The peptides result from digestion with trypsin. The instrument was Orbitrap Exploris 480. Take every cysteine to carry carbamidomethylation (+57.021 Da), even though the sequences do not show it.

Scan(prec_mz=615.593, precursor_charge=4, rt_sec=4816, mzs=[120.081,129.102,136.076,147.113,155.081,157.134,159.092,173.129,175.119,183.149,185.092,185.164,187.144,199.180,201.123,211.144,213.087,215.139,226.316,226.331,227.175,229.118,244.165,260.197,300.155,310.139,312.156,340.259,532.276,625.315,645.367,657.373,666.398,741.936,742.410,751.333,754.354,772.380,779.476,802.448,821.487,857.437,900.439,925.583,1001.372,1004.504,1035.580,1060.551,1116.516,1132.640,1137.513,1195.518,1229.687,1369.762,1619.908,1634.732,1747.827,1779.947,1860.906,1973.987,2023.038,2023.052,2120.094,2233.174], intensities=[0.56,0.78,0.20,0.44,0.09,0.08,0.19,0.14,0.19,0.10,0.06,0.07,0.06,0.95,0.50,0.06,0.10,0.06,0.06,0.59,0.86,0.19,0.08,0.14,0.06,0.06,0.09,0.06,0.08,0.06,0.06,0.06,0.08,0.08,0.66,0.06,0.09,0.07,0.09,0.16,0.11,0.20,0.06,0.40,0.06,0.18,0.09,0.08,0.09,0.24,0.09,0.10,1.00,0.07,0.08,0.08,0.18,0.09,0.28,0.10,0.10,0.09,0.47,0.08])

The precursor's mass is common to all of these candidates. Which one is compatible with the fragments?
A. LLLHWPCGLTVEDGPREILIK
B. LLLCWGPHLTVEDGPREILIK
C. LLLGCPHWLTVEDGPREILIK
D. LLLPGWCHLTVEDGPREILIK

Option: D; peptide: LLLPGWCHLTVEDGPREILIK. b and y ions matched: 12 for A, 13 for B, 12 for C and 15 for D.

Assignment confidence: firm
Labelled peaks:
147.113  y1+
260.197  y2+
187.144  y3++
925.583  y8+
1369.762  y12+
741.936  y13++
1619.908  y14+
1779.947  y15+
2023.038  y17+
2120.094  y18+
1060.551  y18++
2233.174  y19+
227.175  b2+
340.259  b3+
1973.987  b17+
129.102  y1-H2O+
199.180  a2+
751.333  internal PGWCHL
159.092  W immonium